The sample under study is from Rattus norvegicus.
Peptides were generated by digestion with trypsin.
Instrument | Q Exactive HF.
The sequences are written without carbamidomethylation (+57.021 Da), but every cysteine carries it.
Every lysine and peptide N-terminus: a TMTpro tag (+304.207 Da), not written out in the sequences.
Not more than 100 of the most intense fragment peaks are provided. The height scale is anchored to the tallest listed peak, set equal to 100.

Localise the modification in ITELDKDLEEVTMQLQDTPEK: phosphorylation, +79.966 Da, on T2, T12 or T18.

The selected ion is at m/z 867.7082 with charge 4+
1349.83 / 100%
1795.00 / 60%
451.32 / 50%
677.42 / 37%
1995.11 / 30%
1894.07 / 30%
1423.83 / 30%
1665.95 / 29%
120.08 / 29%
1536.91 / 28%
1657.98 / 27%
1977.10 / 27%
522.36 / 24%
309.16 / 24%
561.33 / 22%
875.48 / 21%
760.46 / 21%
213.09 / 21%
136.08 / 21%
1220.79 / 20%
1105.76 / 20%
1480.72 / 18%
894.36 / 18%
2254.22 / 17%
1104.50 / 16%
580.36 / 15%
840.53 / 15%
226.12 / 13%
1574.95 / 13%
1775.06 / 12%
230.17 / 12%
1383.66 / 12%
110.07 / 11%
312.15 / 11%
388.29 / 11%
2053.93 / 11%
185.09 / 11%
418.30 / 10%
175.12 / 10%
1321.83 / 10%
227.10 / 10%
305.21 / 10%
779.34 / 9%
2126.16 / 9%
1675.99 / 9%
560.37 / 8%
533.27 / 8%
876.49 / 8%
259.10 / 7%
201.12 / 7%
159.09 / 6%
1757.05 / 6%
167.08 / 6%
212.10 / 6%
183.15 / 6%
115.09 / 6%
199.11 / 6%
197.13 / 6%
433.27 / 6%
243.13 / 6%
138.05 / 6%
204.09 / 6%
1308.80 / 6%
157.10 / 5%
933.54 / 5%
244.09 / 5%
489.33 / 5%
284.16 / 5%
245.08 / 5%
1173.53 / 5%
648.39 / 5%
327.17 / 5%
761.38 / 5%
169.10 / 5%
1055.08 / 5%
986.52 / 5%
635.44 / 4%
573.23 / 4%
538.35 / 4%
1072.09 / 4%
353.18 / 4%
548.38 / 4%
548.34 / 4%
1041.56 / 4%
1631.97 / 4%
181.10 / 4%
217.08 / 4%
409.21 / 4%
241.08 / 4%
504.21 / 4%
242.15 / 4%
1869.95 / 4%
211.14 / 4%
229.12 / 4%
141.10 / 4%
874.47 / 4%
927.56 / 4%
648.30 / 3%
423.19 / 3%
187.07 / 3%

T18 accounts for b12 at 1995.11, b13 at 2126.16 and b14 at 2254.22, which T12 cannot do. Putting the modification on T18 matches b10 at 1795.00, b11 at 1894.07 and b12 at 1995.11; putting it on T2 does not. The modification sits at T18, so the peptide is ITELDKDLEEVTMQLQDT(+79.97)PEK.

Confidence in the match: very high
Assigned peaks: 451.32 y1; 580.36 y2; 677.42 y3; 418.30 b1; 648.39 b3; 876.49 b5; 1308.80 b6; 1423.83 b7; 1536.91 b8; 1665.95 b9; 1795.00 b10; 1894.07 b11; 1995.11 b12; 2126.16 b13; 2254.22 b14; 760.46 y4-H3PO4; 875.48 y5-H3PO4; 1977.10 b12-H2O; 305.21 intact tag